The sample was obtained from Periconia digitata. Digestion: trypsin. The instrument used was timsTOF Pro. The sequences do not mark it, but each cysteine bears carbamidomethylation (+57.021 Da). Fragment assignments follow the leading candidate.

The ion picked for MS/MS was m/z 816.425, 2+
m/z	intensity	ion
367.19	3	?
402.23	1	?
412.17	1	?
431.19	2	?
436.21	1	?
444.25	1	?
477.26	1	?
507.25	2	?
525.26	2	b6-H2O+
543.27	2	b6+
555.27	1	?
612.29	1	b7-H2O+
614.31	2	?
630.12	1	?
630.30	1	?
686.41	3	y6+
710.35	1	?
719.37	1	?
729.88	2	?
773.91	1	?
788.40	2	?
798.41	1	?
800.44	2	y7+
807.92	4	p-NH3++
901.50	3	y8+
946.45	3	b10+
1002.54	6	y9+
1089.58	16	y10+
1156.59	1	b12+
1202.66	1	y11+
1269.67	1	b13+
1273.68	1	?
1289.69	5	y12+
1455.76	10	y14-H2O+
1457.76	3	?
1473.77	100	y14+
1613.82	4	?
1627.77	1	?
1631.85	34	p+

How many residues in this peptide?
A total of 16 residues.

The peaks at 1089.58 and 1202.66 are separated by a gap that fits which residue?
The difference is 113.08, which corresponds to leucine or isoleucine (L/I), residue mass 113.08.

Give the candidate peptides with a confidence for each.
SAPSSISTTNPLLSEK, 99%

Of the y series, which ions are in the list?
y6, y7, y8, y9, y10, y11, y12 and y14.

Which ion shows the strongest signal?
m/z 1473.77, ion y14+, the last 14 residues (PSSISTTNPLLSEK), charge 1+.

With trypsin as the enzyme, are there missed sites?
No missed sites.